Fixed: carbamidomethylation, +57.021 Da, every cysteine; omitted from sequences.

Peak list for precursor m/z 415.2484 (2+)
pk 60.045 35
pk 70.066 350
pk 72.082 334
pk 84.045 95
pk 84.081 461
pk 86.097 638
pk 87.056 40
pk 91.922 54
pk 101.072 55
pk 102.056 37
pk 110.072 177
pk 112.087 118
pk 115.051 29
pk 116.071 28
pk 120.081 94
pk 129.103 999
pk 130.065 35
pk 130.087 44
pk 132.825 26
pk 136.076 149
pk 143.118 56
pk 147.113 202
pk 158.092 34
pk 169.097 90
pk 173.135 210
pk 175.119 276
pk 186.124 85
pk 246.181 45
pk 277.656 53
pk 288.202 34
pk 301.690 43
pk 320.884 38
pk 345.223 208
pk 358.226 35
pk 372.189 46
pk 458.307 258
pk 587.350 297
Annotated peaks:
ion	m/z
y1 +R	175.119
y2 +L	288.202
y3 +G	345.223
y4 +L	458.307
y5 +E	587.350
y6++ +K	358.226
b2 +GG	115.051
b4 +KE	372.189
y1-NH3	158.092
a2	87.056
immonium E-H2O	84.045
immonium K-NH3	84.081
immonium L/I	86.097
immonium E	102.056
immonium R-NH3	112.087
Call: GGKELGLR
Confidence: confident
Modified residues: none
Molecular formula: C35H64N12O11
Precursor mass error: +0.6 ppm
Bond coverage: 6 of 7
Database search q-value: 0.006
Source protein: Serine protease HTRA1 (Htra1, Q9R118)
Observed mass: 828.482 Da

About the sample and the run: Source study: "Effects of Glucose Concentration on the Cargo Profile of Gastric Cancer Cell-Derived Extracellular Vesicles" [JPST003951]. Sample species: Mus musculus. Recorded for this sample: strain: GAN-KP gastric cancer cells; material: extracellular vesicles from conditioned medium. The proteins were cleaved with trypsin. Data were collected on Q Exactive.